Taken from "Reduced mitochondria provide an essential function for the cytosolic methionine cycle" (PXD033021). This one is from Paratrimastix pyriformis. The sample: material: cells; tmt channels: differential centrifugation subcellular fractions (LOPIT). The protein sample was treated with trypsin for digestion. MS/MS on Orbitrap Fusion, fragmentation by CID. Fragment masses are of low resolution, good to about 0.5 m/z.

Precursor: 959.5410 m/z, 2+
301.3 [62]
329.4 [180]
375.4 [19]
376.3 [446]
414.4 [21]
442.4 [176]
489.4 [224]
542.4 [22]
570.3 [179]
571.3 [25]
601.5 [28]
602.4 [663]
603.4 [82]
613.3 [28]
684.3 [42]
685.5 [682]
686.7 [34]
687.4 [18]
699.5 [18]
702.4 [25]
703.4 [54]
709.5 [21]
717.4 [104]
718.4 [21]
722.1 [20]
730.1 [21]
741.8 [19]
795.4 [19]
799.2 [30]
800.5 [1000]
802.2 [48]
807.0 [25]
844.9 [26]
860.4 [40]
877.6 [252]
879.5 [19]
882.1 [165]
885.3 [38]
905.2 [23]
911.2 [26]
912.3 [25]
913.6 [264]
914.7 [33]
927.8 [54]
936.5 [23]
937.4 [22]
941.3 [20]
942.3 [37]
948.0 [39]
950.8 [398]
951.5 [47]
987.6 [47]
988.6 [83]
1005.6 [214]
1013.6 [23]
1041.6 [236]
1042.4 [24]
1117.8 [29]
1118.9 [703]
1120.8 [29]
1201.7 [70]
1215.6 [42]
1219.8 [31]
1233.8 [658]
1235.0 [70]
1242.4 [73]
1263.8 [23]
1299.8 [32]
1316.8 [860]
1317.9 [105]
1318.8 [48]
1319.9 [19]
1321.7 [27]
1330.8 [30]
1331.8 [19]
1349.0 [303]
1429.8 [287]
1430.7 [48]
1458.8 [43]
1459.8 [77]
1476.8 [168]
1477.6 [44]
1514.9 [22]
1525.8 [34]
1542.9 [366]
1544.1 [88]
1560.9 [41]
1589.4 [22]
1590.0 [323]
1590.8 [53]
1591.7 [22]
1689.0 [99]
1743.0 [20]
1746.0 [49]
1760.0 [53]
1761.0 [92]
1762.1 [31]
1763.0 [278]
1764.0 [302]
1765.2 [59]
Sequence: (+229.16)-VLQDDIQC(+57.02)DIIK(+229.16)
Chance of being right: 99%
Calculated monoisotopic mass: 1917.0647 Da | Precursor mass error: +1.4 ppm | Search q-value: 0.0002 | Protein's organism: Paratrimastix pyriformis | Precursor neutral mass: 1917.067 Da
Annotation: a(1) = 301.3 | b(1) = 329.4 | y(1) = 376.3 | a(2) = 414.4 | b(2) = 442.4 | y(2) = 489.4 | a(3) = 542.4 | b(3) = 570.3 | b(3) M+1 = 571.3 | y(3) = 602.4 | y(3) M+1 = 603.4 | b(4) = 685.5 | y(4)-18 = 699.5 | y(4) = 717.4 | y(4) M+1 = 718.4 | b(5) = 800.5 | y(5) = 877.6 | b(6) = 913.6 | b(6) M+1 = 914.7 | parent-18^2 = 950.8 | y(6)-18 = 987.6 | y(6)-17 = 988.6 | y(6) = 1005.6 | b(7) = 1041.6 | b(7) M+1 = 1042.4 | y(7) = 1118.9 | b(8) = 1201.7 | y(8) = 1233.8 | y(8) M+1 = 1235.0 | b(9)-17 = 1299.8 | b(9) = 1316.8 | b(9) M+1 = 1317.9 | y(9)-18 = 1330.8 | y(9) = 1349.0 | b(10) = 1429.8 | b(10) M+1 = 1430.7 | y(10)-18 = 1458.8 | y(10)-17 = 1459.8 | y(10) = 1476.8 | a(11) = 1514.9 | b(11)-17 = 1525.8 | b(11) = 1542.9 | b(11) M+1 = 1544.1 | y(11) = 1590.0 | y(11) M+1 = 1590.8